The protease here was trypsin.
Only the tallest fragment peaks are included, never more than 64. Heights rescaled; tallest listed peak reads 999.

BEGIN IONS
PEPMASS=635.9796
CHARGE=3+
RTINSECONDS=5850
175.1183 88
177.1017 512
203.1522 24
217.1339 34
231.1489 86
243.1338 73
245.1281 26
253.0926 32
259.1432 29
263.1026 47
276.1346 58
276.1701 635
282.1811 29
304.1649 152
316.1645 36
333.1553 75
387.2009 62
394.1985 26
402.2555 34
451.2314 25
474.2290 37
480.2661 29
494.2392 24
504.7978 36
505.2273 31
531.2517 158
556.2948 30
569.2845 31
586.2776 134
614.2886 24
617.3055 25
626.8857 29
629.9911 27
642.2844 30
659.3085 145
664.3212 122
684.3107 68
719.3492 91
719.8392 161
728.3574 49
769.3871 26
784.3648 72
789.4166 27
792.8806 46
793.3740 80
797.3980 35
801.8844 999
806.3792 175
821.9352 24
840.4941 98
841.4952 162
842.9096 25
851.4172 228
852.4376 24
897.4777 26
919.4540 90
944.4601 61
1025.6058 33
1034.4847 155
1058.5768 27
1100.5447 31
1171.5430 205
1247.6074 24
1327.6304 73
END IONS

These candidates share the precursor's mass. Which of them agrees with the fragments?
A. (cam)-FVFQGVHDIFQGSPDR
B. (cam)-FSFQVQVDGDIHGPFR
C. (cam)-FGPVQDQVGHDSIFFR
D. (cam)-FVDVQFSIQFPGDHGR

(cam)-FVFQGVHDIFQGSPDR, labeled A. Match counts for b and y ions: 20 for A, 3 for B, 4 for C and 5 for D.

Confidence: good
Assignments:
175.12 y1
177.10 a1
253.09 int HD
276.13 int FQ
276.17 a2
304.16 b2
333.16 int FQG
387.20 y3
451.23 b3
474.23 y4
494.24 b8²⁺
531.25 y5
586.28 y10²⁺
642.28 y6-NH3
659.31 y6
664.32 y12²⁺
719.35 y13-H2O²⁺
719.84 y13-NH3²⁺
728.36 y13²⁺
792.88 y14-H2O²⁺
793.37 y14-NH3²⁺
801.88 y14²⁺
806.38 y7
842.91 y15-NH3²⁺
851.42 y15²⁺
919.45 y8
1034.48 y9
1100.54 b9
1171.54 y10
1247.61 b10
1327.63 y12